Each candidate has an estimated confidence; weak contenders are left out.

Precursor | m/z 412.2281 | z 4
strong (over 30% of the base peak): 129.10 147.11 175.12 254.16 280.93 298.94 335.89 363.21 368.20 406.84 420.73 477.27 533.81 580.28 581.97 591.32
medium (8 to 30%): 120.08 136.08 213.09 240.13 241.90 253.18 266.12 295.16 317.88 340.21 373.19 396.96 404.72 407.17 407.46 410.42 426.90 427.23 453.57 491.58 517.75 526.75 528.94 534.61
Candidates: {"RPNPDILDHERKR": 0.99}
Theoretical neutral mass: 1644.8808 Da; Precursor mass error: +1.5 ppm; Source protein: Serine/arginine repetitive matrix protein 2 (Srrm2, Q8BTI8); Taxon: Mus musculus; Measured neutral mass: 1644.883 Da
Fragment ions: 175.12 = y1+ | 213.09 = int(PD) | 254.16 = b2+ | 340.21 = a3+ | 363.21 = y5++ | 368.20 = b3+ | 420.73 = y6++ | 426.90 = y10+++ | 427.23 = y10+++ 13C | 477.27 = y7++ | 533.81 = y8++ | 580.28 = b5+ | 591.32 = y9++

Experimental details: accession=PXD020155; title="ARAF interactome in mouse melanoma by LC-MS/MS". Taxon: Mus musculus. Recorded for this sample: strain: NRAS-mutated mouse melanoma cells; material: cultured melanoma cells; medium: HAM F-12 with 10% fetal bovine serum; extract: anti-ARAF immunoprecipitation, on-bead tryptic digest. Proteins were subjected to digestion with trypsin. Instrument and fragmentation method: Q Exactive HF-X, HCD.